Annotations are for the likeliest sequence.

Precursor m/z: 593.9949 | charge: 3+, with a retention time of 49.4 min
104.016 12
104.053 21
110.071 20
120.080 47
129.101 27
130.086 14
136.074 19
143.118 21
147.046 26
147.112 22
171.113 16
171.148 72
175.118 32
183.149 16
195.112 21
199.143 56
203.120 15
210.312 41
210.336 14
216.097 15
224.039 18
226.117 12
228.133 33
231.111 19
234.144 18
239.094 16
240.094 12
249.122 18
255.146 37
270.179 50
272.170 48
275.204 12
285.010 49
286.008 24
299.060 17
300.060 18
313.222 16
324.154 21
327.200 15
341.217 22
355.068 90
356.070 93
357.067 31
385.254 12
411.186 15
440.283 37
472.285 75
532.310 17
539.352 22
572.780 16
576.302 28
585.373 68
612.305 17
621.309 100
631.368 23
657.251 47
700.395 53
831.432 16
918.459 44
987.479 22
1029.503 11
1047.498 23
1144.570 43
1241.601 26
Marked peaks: 104.053 -> immonium M, 143.118 -> internal VA-CO, 171.113 -> internal VA, 171.148 -> a2, 175.118 -> y1, 195.112 -> internal PP, 199.143 -> b2, 228.133 -> y4-NH3²⁺, 255.146 -> y2-NH3, 270.179 -> b3, 272.170 -> y2, 324.154 -> internal PPE, 327.200 -> internal VAVG, 341.217 -> internal AVGL, 385.254 -> y3, 411.186 -> internal PPES, 472.285 -> y4, 539.352 -> b6, 572.780 -> y10²⁺, 585.373 -> y5, 612.305 -> y11-H2O²⁺, 621.309 -> y11²⁺, 657.251 -> internal PPESMD, 700.395 -> y6, 831.432 -> y7, 918.459 -> y8, 1029.503 -> y9-H2O, 1047.498 -> y9, 1144.570 -> y10, 1241.601 -> y11
Possible identities:
1. VVAVGLPPESMDLSIPR - 99%
Theoretical neutral mass: 1778.9601 Da
Error: +1.6 ppm
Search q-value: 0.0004

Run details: Proteins were cut into peptides with trypsin. The experiment used Q Exactive HF as its mass spectrometer.